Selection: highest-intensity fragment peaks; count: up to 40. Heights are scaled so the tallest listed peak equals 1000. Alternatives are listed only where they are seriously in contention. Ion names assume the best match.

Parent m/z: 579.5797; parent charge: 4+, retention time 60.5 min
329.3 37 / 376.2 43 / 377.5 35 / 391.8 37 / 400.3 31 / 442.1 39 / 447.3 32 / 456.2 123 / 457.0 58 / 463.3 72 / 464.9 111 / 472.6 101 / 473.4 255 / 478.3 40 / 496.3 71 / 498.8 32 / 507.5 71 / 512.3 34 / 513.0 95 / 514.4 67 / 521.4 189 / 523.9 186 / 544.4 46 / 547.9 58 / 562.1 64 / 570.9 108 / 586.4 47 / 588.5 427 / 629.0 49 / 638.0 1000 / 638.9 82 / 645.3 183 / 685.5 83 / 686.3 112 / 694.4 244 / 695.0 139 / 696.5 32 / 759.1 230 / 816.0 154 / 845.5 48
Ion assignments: y1 (376.2), b5++ (400.3), y2 (463.3), b6++ (464.9), y6++ (473.4), b7++ (521.4), y7++ (523.9), b8++ (570.9), b3 (586.4), y8++ (588.5), y9++ (638.0), b4 (685.5), y10++ (694.4), y11++ (759.1), y12++ (816.0)
Putative peptide: IDK(+229.16)VNEIVETNRPDSK(+229.16)
Probability: 99%
Modified residues: a TMT 6/10/11-plex tag on K3 and a TMT 6/10/11-plex tag on K16
Elemental formula: C94[13C]8H173N25[15N]2O33
Theoretical neutral mass: 2314.2898 Da
Bonds covered: 10 of 15
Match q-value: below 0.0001
Source protein: 26S proteasome non-ATPase regulatory subunit 6 (PSMD6, Q15008)
Protein's organism: Homo sapiens
Precursor neutral mass: 2314.290 Da
Residues the ladder does not order: I1-K3, N11-D14

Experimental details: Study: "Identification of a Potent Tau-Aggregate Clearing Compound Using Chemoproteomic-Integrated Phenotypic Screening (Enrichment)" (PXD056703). In terms of species, the sample is from Homo sapiens. Chemoproteomic target identification for a tau-aggregate clearing compound: SH-SY5Y cells were treated with photoaffinity/alkyne probe compounds with or without excess competitor compound, and probe-labelled proteins were enriched and quantified by TMT multiplexing. The study aims to find the protein targets (e.g. ER thioredoxin-domain proteins) that mediate tau aggregate clearance. The peptides result from digestion with trypsin. Instrument: Orbitrap Fusion Lumos (fragmentation by CID). MS2 resolution: low (0.5 m/z tolerance).